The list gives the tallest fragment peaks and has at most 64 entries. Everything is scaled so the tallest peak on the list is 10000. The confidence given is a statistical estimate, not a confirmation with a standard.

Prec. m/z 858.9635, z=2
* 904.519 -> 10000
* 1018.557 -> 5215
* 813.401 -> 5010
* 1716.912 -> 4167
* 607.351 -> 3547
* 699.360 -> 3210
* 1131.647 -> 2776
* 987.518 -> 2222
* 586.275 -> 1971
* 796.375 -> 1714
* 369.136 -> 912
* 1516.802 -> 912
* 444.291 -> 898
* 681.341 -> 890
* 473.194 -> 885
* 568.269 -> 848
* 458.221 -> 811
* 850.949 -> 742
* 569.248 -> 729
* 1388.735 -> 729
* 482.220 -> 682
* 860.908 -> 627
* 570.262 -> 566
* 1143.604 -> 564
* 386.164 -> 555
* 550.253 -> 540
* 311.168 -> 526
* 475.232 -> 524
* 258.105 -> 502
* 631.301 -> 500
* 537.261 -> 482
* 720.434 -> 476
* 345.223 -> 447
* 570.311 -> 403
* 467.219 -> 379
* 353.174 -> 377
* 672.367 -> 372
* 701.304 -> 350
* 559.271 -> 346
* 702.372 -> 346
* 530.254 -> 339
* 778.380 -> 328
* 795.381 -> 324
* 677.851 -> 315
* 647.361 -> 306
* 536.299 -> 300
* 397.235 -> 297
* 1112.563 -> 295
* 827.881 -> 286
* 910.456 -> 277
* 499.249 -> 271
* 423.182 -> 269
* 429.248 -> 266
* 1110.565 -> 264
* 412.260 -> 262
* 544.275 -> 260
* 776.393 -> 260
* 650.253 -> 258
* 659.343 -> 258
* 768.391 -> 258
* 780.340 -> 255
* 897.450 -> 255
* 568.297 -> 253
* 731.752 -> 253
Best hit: LSQEQLNPSIYVGLR (near certain)
Theoretical neutral mass: 1715.9206 Da
Share of listed intensity explained: 73%
Backbone bonds with an ion: 11 of 14
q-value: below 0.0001
Protein match: Transcobalamin-2 (TCN2, Q9XSC9)
Position in protein: 45-59
Protein's organism: Bos taurus
Order not fixed by the main ion series: L1-S2, G13-R15
Labelled peaks:
* 904.519 -> 10000 <y(8)>
* 1018.557 -> 5215 <y(9)>
* 813.401 -> 5010 <b(7)>
* 1716.912 -> 4167 <prec>
* 607.351 -> 3547 <y(5)>
* 699.360 -> 3210 <b(6)>
* 1131.647 -> 2776 <y(10)>
* 987.518 -> 2222 <?>
* 586.275 -> 1971 <b(5)>
* 796.375 -> 1714 <b(7)-17>
* 369.136 -> 912 <?>
* 1516.802 -> 912 <y(13)>
* 444.291 -> 898 <y(4)>
* 681.341 -> 890 <?>
* 473.194 -> 885 <int. SQEQ>
* 568.269 -> 848 <b(5)-18>
* 458.221 -> 811 <b(4)>
* 850.949 -> 742 <?>
* 569.248 -> 729 <b(5)-17>
* 1388.735 -> 729 <y(12)>
* 482.220 -> 682 <?>
* 860.908 -> 627 <?>
* 570.262 -> 566 <?>
* 1143.604 -> 564 <?>
* 386.164 -> 555 <int. QEQ>
* 550.253 -> 540 <?>
* 311.168 -> 526 <b(3)-18>
* 475.232 -> 524 <?>
* 258.105 -> 502 <int. QE>
* 631.301 -> 500 <?>
* 537.261 -> 482 <?>
* 720.434 -> 476 <y(6)>
* 345.223 -> 447 <y(3)>
* 570.311 -> 403 <?>
* 467.219 -> 379 <?>
* 353.174 -> 377 <?>
* 672.367 -> 372 <?>
* 701.304 -> 350 <?>
* 559.271 -> 346 <?>
* 702.372 -> 346 <?>
* 530.254 -> 339 <?>
* 778.380 -> 328 <?>
* 795.381 -> 324 <?>
* 677.851 -> 315 <?>
* 647.361 -> 306 <?>
* 536.299 -> 300 <?>
* 397.235 -> 297 <?>
* 1112.563 -> 295 <?>
* 827.881 -> 286 <?>
* 910.456 -> 277 <b(8)>
* 499.249 -> 271 <int. QEQL>
* 423.182 -> 269 <?>
* 429.248 -> 266 <?>
* 1110.565 -> 264 <b(10)>
* 412.260 -> 262 <?>
* 544.275 -> 260 <?>
* 776.393 -> 260 <?>
* 650.253 -> 258 <?>
* 659.343 -> 258 <?>
* 768.391 -> 258 <?>
* 780.340 -> 255 <?>
* 897.450 -> 255 <?>
* 568.297 -> 253 <?>
* 731.752 -> 253 <?>

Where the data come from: Species sampled: Bos taurus. Proteolysis was carried out with trypsin. Note that the instrument was timsTOF Pro.